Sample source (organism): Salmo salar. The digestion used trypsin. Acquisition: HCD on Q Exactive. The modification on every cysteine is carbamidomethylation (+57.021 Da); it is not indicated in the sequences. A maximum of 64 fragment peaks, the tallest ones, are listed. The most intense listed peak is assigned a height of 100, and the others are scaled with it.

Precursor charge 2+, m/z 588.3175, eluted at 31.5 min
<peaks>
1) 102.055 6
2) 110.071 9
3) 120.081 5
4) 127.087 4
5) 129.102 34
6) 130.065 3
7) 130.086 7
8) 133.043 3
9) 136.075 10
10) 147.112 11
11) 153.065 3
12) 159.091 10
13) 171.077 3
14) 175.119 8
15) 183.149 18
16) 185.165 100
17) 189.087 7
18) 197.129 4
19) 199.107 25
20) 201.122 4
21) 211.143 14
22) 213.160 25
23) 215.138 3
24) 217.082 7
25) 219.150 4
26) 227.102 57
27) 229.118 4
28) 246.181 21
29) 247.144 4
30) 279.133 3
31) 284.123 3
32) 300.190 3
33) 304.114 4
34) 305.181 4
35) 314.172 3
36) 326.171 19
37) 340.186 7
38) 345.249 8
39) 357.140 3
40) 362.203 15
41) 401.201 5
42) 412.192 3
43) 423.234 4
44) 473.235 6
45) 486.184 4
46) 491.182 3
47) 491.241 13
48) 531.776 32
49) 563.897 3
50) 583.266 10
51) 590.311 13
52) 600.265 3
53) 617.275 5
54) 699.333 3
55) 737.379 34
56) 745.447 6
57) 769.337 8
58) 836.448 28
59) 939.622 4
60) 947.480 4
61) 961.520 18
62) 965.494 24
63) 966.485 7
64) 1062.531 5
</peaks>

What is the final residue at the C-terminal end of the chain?
Lysine (K)

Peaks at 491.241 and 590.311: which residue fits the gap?
Here the gap is 99.070, a match for valine (V) with its residue mass of 99.068.

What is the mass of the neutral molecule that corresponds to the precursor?
The calculation (m/z − 1.00728) × 2 returns 1174.620 Da.

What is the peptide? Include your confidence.
LPEVFVEGSAK [confident, 99%]

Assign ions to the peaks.
147.11 y1; 305.18 y3; 362.20 y4; 491.24 y5; 590.31 y6; 737.38 y7; 836.45 y8; 965.49 y9; 1062.53 y10; 531.78 y10(2+); 211.14 b2; 340.19 b3; 129.10 y1-H2O; 130.09 y1-NH3; 201.12 y2-NH3; 473.24 y5-H2O; 947.48 y9-H2O; 183.15 a2; 326.17 int(PEV); 102.06 imm E; 120.08 imm F
Another precursor seems to contribute: LVSESAELVKV [z=2] - 213.16 b2; 246.18 y2; 300.19 b3; 345.25 y3; 745.45 y7; 961.52 y9